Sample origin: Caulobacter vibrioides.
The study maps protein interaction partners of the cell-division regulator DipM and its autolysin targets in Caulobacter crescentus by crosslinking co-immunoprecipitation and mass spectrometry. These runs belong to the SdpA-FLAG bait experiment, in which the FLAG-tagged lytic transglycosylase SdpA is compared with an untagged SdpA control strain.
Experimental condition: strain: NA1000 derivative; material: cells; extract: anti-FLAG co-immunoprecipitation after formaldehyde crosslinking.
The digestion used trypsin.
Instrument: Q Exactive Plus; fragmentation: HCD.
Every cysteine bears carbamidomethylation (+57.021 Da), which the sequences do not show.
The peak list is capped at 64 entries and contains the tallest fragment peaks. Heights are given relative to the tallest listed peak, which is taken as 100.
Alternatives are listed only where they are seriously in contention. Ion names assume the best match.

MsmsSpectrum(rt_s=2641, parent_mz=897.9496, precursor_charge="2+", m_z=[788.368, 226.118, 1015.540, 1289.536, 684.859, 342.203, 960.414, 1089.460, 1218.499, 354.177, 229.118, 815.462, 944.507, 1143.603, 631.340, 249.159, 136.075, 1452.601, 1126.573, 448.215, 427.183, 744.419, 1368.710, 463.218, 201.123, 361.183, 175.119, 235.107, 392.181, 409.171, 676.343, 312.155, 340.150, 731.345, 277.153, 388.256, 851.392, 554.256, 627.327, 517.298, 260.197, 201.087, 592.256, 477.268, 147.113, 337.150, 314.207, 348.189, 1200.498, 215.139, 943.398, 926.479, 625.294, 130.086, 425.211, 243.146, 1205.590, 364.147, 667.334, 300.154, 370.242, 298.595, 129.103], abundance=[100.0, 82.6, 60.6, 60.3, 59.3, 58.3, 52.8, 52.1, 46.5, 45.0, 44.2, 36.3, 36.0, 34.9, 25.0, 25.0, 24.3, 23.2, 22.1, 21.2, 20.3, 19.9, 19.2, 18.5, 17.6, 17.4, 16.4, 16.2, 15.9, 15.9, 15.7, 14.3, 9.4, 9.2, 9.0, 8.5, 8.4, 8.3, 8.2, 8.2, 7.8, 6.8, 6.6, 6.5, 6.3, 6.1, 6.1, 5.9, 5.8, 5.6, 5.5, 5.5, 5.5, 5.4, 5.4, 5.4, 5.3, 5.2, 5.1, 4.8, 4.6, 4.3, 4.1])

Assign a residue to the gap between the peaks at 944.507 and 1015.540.
Between the peaks lies a gap of 71.033, matching alanine (A), for which the residue mass is 71.037.

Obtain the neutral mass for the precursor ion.
Multiplying (m/z − 1.00728) by 2 gives a neutral mass of 1793.885 Da.

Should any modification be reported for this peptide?
Affirmative: cyclisation to pyroglutamate on the N-terminus.

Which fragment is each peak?
y1 at 147.11, y2 at 260.20, y3 at 388.26, y4 at 517.30, y5 at 631.34, y6 at 744.42, y7 at 815.46, y8 at 944.51, y9 at 1015.54, y10 at 1143.60, y12 at 1368.71, y12^2 at 684.86, b3 at 340.15, b4 at 427.18, b8 at 851.39, y1-H2O at 129.10, y1-NH3 at 130.09, y3-H2O at 370.24, y10-NH3 at 1126.57, y11-H2O^2 at 627.33, y12-NH3^2 at 676.34, b4-H2O at 409.17, a3 at 312.16, internal PQQ at 354.18, internal PQQA at 425.21, internal PQQAE at 554.26, internal PQQAEA at 625.29

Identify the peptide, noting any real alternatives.
  [-17.0265]-QDISPQQAEALNEQLK (0.99)
Apparently also in the isolation window: LDLYAEEGDGPWSGER (2+), giving y1 at 175.12, b2 at 229.12, b3 at 342.20, y3 at 361.18, y4 at 448.22, y6 at 731.35, y7 at 788.37, y9 at 960.41, y10 at 1089.46, y11 at 1218.50, y12 at 1289.54, y13 at 1452.60